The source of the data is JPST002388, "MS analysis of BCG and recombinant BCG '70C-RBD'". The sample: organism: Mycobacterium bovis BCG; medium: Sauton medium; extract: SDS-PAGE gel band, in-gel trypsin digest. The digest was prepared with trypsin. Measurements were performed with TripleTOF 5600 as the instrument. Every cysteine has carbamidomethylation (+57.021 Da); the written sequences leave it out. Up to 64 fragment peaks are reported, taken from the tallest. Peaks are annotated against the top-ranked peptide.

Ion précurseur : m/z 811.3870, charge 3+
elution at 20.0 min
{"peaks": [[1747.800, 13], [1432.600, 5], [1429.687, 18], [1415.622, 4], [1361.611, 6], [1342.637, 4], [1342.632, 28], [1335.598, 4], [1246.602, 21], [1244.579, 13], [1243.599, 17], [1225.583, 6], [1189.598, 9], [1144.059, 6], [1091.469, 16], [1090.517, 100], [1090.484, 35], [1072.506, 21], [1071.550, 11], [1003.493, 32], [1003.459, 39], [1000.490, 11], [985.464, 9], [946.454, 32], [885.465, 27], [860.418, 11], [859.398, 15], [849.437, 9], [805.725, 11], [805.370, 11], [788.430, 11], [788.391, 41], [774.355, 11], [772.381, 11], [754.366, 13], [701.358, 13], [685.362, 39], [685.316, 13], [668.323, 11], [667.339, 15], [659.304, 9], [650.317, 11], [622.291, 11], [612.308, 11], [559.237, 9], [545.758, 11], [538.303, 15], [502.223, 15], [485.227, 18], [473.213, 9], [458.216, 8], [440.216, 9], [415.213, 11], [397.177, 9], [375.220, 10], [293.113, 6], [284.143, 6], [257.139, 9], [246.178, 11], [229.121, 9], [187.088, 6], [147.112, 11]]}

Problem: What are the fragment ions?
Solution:
m/z 147.112: y(1)
m/z 229.121: int(LD)
m/z 246.178: y(2)
m/z 293.113: int(YE)
m/z 375.220: y(3)
m/z 415.213: int(VSLD)
m/z 485.227: b(4)
m/z 502.223: y(9)++
m/z 538.303: y(4)
m/z 545.758: y(10)++
m/z 667.339: b(6)-H2O
m/z 668.323: b(6)-NH3
m/z 685.362: b(6)
m/z 701.358: y(5)
m/z 754.366: b(7)-H2O
m/z 772.381: b(7)
m/z 774.355: y(15)++
m/z 788.391: y(6)
m/z 805.370: p-H2O+++
m/z 805.725: p-NH3+++
m/z 859.398: y(7)
m/z 885.465: b(8)
m/z 946.454: y(8)
m/z 985.464: y(9)-H2O
m/z 1000.490: b(9)
m/z 1003.459: y(9)
m/z 1071.550: b(10)
m/z 1072.506: y(10)-H2O
m/z 1090.517: y(10)
m/z 1189.598: y(11)
m/z 1225.583: b(12)-H2O
m/z 1243.599: b(12)
m/z 1246.602: y(12)
m/z 1342.637: b(13)
m/z 1361.611: y(13)
m/z 1415.622: y(14)-NH3
m/z 1429.687: b(14)
m/z 1747.800: y(17)

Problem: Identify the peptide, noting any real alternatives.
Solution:
1) INQETVSLDAN(deam)GVSGSASYYEVK (very high, 98%)